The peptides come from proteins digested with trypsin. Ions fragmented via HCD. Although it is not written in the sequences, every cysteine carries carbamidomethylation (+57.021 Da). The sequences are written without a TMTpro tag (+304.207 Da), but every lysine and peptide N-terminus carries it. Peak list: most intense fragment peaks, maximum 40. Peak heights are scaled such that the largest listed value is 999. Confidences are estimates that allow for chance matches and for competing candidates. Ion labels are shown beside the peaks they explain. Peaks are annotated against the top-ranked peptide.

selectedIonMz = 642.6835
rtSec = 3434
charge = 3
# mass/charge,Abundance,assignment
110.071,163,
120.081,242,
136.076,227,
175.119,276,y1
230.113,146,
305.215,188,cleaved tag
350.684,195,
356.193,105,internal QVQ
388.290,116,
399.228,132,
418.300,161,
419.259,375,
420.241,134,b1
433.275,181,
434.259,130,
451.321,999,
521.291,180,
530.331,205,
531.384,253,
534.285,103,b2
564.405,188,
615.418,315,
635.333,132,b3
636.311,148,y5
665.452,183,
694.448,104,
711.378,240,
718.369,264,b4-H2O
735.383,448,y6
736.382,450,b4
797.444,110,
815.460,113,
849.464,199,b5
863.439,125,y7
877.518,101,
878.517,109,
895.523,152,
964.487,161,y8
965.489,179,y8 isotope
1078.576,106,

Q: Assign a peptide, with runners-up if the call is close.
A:
- DNTTLLTQVQTTMR: almost certain, 99%

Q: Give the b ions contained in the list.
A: b1, b2, b3, b4 and b5.

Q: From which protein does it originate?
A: Dynactin subunit 2 (DCTN2, Q13561), residues 366 to 379.

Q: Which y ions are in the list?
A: y1, y5, y6, y7 and y8.

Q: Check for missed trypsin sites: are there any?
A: No missed cleavages.